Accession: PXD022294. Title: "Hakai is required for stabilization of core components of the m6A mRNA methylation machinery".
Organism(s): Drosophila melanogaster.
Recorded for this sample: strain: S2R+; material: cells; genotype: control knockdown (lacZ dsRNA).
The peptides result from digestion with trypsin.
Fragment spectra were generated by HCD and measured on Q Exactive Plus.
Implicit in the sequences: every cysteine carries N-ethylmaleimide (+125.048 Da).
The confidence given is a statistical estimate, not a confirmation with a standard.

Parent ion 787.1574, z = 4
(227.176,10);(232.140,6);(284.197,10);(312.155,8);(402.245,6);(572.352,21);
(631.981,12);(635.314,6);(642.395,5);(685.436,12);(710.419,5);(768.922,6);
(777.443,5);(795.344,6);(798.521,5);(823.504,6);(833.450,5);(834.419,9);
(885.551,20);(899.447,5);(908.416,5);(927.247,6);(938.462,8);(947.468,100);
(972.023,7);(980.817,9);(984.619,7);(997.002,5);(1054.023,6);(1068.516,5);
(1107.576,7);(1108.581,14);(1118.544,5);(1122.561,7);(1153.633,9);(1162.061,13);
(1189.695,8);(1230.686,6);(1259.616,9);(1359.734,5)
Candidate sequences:
1) ILGLGAANLSENVPEGTHLHTLLCSGTFR, probable, 90%
PTMs: only the fixed ones
Theoretical neutral mass: 3144.6026 Da
Mass error: -0.7 ppm
Matched intensity: 53%
Bonds covered: 12 of 28
Residues whose order the peaks leave open: L4-N8, P14-E15, G16-L19, T21-L23, C24-R29
Assigned peaks: 795.344 (y6), 1122.561 (y9), 1259.616 (y10), 834.419 (y14^2), 947.468 (y16^2), 631.981 (y16^3), 997.002 (y17^2), 1054.023 (y18^2), 1118.544 (y19^2), 1162.061 (y20^2), 227.176 (b2), 284.197 (b3), 710.419 (b8), 823.504 (b9), 938.462 (y16-H2O^2), 635.314 (int(PEGTHL))